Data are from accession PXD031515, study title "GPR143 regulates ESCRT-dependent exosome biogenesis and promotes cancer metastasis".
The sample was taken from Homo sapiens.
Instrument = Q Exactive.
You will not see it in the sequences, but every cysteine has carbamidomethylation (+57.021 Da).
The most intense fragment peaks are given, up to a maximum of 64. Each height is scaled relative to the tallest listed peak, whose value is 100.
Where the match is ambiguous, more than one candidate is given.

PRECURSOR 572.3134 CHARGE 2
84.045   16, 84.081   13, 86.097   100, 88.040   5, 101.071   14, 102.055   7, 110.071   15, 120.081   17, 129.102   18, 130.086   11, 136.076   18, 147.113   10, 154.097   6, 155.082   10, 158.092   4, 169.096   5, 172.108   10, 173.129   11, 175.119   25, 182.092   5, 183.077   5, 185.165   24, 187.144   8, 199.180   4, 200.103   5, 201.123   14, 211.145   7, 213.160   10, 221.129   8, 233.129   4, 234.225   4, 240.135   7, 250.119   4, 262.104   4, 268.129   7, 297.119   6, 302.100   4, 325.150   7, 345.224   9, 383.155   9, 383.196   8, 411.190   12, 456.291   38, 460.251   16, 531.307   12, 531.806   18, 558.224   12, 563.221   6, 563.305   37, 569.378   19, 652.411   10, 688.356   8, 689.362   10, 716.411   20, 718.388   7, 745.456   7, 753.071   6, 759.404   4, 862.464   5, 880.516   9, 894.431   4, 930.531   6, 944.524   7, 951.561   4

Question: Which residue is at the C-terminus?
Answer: Residue: arginine (R).

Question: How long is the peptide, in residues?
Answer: It contains 10 residues.

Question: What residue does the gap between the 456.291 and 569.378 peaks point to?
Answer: That is a gap of 113.087, so it matches leucine or isoleucine (L/I) (residue mass 113.084).

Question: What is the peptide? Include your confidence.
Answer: {"QADIM[Oxidation]LPALR": 0.99}

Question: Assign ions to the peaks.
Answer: y1+ at 175.12, y4+ at 456.29, y5+ at 569.38, y6+ at 716.41, y8+ at 944.52, b2+ at 200.10, y1-NH3+ at 158.09, y6-CH4SO+ at 652.41, y8-CH4SO+ at 880.52, y9-CH4SO+ at 951.56, b2-H2O+ at 182.09, b2-NH3+ at 183.08, b3-H2O+ at 297.12, b4-NH3+ at 411.19, b5-NH3+ at 558.22, a1+ at 101.07, a2+ at 172.11, parent-H2O++ at 563.31, int. PA at 169.10, int. LP at 211.15, Q-NH3 immonium at 84.05, L/I immonium at 86.10, D immonium at 88.04